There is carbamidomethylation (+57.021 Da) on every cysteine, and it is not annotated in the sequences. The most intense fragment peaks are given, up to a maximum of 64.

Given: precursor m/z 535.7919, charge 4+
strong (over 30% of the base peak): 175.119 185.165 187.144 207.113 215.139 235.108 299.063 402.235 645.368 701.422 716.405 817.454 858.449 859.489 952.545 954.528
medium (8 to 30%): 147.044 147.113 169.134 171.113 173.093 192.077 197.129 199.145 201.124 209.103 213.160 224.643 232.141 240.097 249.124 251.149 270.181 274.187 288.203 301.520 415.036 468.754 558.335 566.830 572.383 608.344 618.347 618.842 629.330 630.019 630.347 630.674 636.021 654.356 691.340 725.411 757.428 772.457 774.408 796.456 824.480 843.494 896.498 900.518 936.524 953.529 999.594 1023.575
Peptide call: YAATLRPWVQHTATNAALR
Reliability: 0.90
Formula: C96H150N30O26
Precursor error: +2.2 ppm
Bond coverage: 6 of 18
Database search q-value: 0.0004
Observed mass: 2139.138 Da
Order not shown by the fragments: Y1-A2, A3-H11, T14-A17
Annotated peaks: {"y1": 175.119, "a2": 207.113, "b2": 235.108, "y2": 288.203, "y9-H2O 2+": 468.754, "y17 3+": 636.021, "y6": 645.368, "y7": 716.405, "y8": 817.454, "y17 2+": 953.529}

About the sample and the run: Taxonomy: Streptomyces peucetius subsp. caesius. Digestion protease: trypsin. Instrument and fragmentation method: Q Exactive HF, HCD.